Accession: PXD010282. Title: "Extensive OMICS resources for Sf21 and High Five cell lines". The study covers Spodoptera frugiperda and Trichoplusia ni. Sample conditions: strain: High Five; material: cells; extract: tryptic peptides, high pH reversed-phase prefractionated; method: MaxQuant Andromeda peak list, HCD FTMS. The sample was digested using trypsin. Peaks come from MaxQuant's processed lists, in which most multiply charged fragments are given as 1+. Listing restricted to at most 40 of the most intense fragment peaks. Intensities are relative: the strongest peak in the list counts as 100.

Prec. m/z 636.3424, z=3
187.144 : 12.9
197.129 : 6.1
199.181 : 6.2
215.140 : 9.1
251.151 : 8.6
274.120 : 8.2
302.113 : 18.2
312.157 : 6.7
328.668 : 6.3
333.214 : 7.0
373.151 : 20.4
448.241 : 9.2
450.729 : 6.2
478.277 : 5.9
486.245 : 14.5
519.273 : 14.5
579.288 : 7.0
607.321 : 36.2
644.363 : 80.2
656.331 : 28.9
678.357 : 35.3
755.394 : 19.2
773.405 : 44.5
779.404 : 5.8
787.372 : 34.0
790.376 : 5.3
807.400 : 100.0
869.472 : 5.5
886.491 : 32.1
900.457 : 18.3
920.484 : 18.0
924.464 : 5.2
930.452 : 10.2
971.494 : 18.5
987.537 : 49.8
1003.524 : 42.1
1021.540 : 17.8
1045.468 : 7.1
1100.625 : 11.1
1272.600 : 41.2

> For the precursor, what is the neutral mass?
1906.005 Da, i.e. (m/z − 1.00728) × 3.

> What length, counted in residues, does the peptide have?
It contains 17 residues.

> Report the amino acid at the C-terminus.
Lysine (K).

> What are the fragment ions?
807.400 b7
644.363 y6
987.537 y9
773.405 y7
1003.524 b9-18
607.321 b5
678.357 b6
886.491 y8
755.394 y7-18
920.484 b8
1021.540 b9
187.144 IT-28 internal
1100.625 y10
448.241 y4
215.140 IT internal
251.151 b2
333.214 y3
312.157 PVD internal
197.129 PV internal
478.277 b4
779.404 a7
790.376 b7-17

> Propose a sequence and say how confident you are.
HLLNEAEITIEPVDSVK (confident, 99%)

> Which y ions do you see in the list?
y3, y4, y6, y7, y8, y9 and y10.

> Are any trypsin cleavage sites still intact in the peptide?
Missed sites: 0.